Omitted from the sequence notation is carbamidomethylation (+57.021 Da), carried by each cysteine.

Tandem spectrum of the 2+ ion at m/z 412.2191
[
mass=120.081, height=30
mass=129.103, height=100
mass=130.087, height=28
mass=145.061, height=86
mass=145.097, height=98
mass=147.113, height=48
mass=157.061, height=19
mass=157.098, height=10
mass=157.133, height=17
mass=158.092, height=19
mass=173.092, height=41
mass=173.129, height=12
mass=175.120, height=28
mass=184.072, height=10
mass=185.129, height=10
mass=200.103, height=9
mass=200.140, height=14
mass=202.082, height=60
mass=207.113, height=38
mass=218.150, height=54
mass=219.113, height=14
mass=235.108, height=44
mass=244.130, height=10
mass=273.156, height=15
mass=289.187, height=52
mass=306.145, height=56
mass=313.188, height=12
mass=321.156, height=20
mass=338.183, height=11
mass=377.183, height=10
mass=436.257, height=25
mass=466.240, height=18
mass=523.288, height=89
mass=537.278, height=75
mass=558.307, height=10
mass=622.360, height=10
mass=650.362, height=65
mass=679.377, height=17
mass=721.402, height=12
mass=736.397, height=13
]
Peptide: SGGVSFAAK (0.99)
Modifications: none
Error: +0.1 ppm
Backbone bonds with an ion: 8 of 8
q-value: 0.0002
From protein: Large ribosomal subunit protein uL4 (rplD, B4F1I5)
Species: Proteus mirabilis
Observed mass: 822.424 Da
Labelled peaks:
[
mass=120.081, height=30 <F immonium>
mass=129.103, height=100 <y1-H2O>
mass=130.087, height=28 <y1-NH3>
mass=145.061, height=86 <b2>
mass=145.097, height=98 <none>
mass=147.113, height=48 <y1>
mass=157.061, height=19 <none>
mass=157.098, height=10 <none>
mass=157.133, height=17 <none>
mass=158.092, height=19 <none>
mass=173.092, height=41 <none>
mass=173.129, height=12 <none>
mass=175.120, height=28 <none>
mass=184.072, height=10 <b3-H2O>
mass=185.129, height=10 <none>
mass=200.103, height=9 <none>
mass=200.140, height=14 <y2-H2O>
mass=202.082, height=60 <b3>
mass=207.113, height=38 <none>
mass=218.150, height=54 <y2>
mass=219.113, height=14 <none>
mass=235.108, height=44 <none>
mass=244.130, height=10 <internal-GVS>
mass=273.156, height=15 <none>
mass=289.187, height=52 <y3>
mass=306.145, height=56 <internal-SFA>
mass=313.188, height=12 <none>
mass=321.156, height=20 <none>
mass=338.183, height=11 <none>
mass=377.183, height=10 <internal-SFAA>
mass=436.257, height=25 <y4>
mass=466.240, height=18 <none>
mass=523.288, height=89 <y5>
mass=537.278, height=75 <none>
mass=558.307, height=10 <none>
mass=622.360, height=10 <y6>
mass=650.362, height=65 <none>
mass=679.377, height=17 <y7>
mass=721.402, height=12 <none>
mass=736.397, height=13 <y8>
]

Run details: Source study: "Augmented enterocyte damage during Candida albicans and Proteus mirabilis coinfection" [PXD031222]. The study's record names Candida albicans and Proteus mirabilis HI4320. The sample: strain: HI4320; medium: KBM cell culture medium; treatment: none (unconditioned medium); time: 5 h. Proteolysis was carried out with trypsin. Run on Q Exactive HF.